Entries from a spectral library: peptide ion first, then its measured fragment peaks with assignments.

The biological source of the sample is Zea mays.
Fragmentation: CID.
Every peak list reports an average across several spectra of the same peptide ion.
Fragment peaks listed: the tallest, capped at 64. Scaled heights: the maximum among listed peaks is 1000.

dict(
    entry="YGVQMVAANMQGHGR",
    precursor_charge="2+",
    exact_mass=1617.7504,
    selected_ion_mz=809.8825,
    msms={232.135: (149, "y2+"), 426.215: (160, "y4+"), 448.213: (184, "b4+"), 534.231: 91, 554.273: (159, "y5+"), 562.229: (165, "b5-NH3+"), 579.252: (361, "b5+"), 633.294: 55, 641.291: 51, 641.785: (144, "y12-NH3++"), 650.302: (278, "y12++"), 651.295: 142, 678.316: (182, "b6+"), 685.310: (189, "y6+"), 728.339: (82, "y14++"), 728.839: (128, "y14++ isotope"), 749.358: (81, "b7+"), 799.347: (342, "y7+"), 801.865: 295, 820.399: (131, "b8+"), 870.389: (484, "y8+"), 941.423: (1000, "y9+"), 1040.496: (420, "y10+"), 1171.529: (348, "y11+"), 1193.530: (72, "b11+")}
)
How sure: secure

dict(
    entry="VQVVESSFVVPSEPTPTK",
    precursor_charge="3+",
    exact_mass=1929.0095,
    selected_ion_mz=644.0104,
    msms={327.195: (51, "b3+"), 345.207: (59, "y3+"), 426.265: (47, "b4+"), 428.716: (157, "y8++"), 478.248: (48, "y9++"), 532.232: 31, 543.303: (167, "y5+"), 555.305: (70, "b5+"), 631.299: 45, 642.339: (63, "b6+"), 645.823: 143, 672.346: (52, "y6+"), 693.345: 109, 711.357: (124, "b7-H2O+"), 729.366: (100, "b7+"), 759.374: (161, "y7+"), 777.368: 55, 811.426: 84, 838.417: (54, "y8-H2O+"), 841.412: 38, 848.447: (39, "a8+"), 856.428: (1000, "y8+"), 858.425: (278, "b8-H2O+"), 876.433: (189, "b8+"), 955.496: (145, "y9+"), 957.496: (68, "b9-H2O+"), 975.503: (115, "b9+"), 1054.562: (44, "y10+")}
)
How sure: secure

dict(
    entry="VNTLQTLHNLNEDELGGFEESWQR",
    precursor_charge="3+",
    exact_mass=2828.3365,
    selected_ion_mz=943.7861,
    msms={489.249: (123, "y3+"), 548.235: (41, "y9++"), 548.742: 66, 576.280: (376, "y4+"), 604.780: (112, "y10++"), 605.276: 181, 625.329: 128, 669.799: 40, 689.344: (110, "b12++"), 705.322: (299, "y5+"), 707.314: 53, 726.811: (46, "y12++"), 746.862: (226, "b13++"), 791.335: (54, "y13++"), 797.382: 52, 802.877: (102, "b14-NH3++"), 809.879: 48, 811.384: (740, "b14++"), 818.892: 61, 834.362: (552, "y6+"), 845.917: 61, 847.403: 103, 848.354: (90, "y14++"), 854.435: 37, 858.919: (125, "b15-H2O++"), 859.415: (169, "b15-NH3++"), 867.925: (610, "b15++"), 882.936: 75, 887.425: (48, "b16-H2O++"), 887.932: 121, 896.434: (335, "b16++"), 916.435: (89, "b17-NH3++"), 924.951: (289, "b17++"), 932.433: 60, 932.751: 46, 937.414: 52, 937.769: (136, "parent-H2O+++"), 938.106: (431, "parent-NH3+++"), 945.462: 194, 945.507: 271, 981.429: (248, "y7+"), 983.427: 101, 984.480: 65, 998.480: (209, "b18++"), 1021.525: (72, "b9+"), 1038.451: (314, "y8+"), 1063.002: (166, "b19++"), 1095.473: (1000, "y9+"), 1127.518: (148, "b20++"), 1128.035: (87, "b20++ isotope"), 1134.602: (30, "b10+"), 1137.508: (67, "y19++"), 1171.532: 141, 1172.048: 85, 1208.539: 120, 1208.565: (106, "y10+"), 1249.668: 31, 1255.564: (54, "b22-NH3++"), 1258.582: 39, 1301.097: 33, 1329.114: 40}
)
How sure: secure